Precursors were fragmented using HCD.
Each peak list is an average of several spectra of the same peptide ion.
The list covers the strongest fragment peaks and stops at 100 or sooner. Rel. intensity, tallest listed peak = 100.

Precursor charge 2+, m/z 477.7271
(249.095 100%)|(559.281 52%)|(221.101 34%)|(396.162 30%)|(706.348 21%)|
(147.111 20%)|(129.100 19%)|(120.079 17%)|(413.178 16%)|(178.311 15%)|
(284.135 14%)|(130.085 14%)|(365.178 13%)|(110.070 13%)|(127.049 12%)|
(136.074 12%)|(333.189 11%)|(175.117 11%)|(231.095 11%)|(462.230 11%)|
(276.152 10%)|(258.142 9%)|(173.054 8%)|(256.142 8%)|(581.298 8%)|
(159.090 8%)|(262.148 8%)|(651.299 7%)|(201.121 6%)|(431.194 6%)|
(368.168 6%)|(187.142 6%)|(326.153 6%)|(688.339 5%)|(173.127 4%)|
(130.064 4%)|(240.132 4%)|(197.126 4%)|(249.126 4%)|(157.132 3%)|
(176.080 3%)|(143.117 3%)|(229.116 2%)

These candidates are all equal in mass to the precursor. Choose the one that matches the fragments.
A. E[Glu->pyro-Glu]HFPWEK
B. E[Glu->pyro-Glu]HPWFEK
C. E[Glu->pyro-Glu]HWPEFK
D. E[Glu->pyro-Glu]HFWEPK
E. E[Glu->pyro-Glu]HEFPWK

A = E[Glu->pyro-Glu]HFPWEK.

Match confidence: 99%
Assigned peaks: b(2) 249.095; y(4) 559.281; a(2) 221.101; b(3) 396.162; y(5) 706.348; y(1) 147.111; y(1)-H2O 129.100; F immonium 120.079; internal PWE 413.178; internal PW 284.135; y(1)-NH3 130.085; H immonium 110.070; y(3) 462.230; y(2) 276.152; y(2)-H2O 258.142; internal PW-CO 256.142; W immonium 159.090; a(3) 368.168; y(5)-H2O 688.339